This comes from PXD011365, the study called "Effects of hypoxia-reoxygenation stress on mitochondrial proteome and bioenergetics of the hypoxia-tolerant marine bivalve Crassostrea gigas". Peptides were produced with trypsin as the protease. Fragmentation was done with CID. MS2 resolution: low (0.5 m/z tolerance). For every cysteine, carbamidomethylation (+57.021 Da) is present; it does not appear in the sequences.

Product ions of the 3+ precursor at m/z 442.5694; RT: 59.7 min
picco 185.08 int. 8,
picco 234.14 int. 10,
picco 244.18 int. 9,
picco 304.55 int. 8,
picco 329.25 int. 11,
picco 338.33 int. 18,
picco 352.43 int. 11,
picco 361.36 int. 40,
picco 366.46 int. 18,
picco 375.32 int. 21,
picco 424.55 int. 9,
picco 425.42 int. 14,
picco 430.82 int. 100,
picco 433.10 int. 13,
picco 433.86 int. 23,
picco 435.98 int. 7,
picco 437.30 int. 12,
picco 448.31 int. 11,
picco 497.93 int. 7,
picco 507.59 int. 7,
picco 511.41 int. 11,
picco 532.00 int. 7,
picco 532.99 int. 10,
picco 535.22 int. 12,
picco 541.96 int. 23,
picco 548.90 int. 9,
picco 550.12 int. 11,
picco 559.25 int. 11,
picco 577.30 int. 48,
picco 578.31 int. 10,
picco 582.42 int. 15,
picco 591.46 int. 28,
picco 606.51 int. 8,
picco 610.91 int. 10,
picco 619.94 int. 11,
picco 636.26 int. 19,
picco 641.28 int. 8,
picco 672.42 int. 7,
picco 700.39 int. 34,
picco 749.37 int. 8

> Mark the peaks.
  234.14 y2
  448.31 y4
  577.30 y5
  591.46 y10++
  619.94 y11++
  636.26 b6
  749.37 b7
  375.32 b7++
  329.25 y3-H2O
  559.25 y5-H2O
  672.42 y6-H2O
  430.82 b8-H2O++
  578.31 y5 M+1

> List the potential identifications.
SGSKEFLETISK, 99%

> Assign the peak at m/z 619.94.
Identity of m/z 619.94: y11++ - the last 11 residues (GSKEFLETISK), charge 2+.